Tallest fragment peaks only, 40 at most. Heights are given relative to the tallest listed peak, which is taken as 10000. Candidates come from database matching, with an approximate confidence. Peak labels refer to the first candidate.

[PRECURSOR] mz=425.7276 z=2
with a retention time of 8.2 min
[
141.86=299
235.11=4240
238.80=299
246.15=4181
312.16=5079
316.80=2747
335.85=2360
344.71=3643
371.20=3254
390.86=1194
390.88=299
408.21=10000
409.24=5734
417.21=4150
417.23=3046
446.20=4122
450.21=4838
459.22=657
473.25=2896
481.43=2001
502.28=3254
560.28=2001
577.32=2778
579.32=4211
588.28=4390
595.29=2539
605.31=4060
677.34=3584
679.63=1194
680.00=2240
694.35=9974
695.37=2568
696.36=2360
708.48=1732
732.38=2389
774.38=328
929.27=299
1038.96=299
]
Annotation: nothing assigned
Suggested sequence: not identified
Precursor neutral mass: 849.441 Da

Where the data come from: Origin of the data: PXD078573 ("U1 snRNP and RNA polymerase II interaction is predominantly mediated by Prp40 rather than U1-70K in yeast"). Organism of origin: Saccharomyces cerevisiae. Conditions of this sample: material: purified pol II–Prp40 FF4-6 complex; extract: size-exclusion enriched crosslinked peptides. Digestion: trypsin. Mass spectrometer used: timsTOF SCP.